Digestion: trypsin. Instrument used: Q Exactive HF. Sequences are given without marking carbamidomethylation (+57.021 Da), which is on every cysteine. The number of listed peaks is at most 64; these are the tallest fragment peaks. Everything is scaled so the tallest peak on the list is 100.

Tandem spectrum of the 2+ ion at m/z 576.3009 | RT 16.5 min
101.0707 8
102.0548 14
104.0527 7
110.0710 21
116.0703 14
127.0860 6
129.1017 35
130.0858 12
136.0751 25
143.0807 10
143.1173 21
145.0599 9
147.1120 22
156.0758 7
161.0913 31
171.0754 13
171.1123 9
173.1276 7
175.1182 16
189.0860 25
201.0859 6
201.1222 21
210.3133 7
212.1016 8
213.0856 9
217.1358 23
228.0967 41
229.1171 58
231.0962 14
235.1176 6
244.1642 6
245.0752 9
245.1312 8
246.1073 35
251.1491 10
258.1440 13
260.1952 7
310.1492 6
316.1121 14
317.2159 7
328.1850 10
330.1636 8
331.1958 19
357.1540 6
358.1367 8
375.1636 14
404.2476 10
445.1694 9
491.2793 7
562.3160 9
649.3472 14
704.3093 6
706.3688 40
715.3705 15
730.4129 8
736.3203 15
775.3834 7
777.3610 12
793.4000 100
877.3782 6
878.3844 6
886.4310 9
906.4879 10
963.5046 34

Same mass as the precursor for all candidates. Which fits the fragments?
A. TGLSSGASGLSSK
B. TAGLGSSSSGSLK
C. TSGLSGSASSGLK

It's C: TSGLSGSASSGLK.

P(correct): 0.99
Fragment matches: 129.1017 y1-H2O, 130.0858 y1-NH3, 143.1173 internal GL-CO, 145.0599 internal SG, 147.1120 y1, 161.0913 a2, 171.0754 b2-H2O, 171.1123 internal GL, 173.1276 internal LS-CO, 189.0860 b2, 201.1222 internal LS, 228.0967 b3-H2O, 246.1073 b3, 258.1440 internal SGL, 260.1952 y2, 317.2159 y3, 404.2476 y4, 491.2793 y5, 562.3160 y6, 649.3472 y7, 706.3688 y8, 775.3834 y9-H2O, 793.4000 y9, 906.4879 y10, 963.5046 y11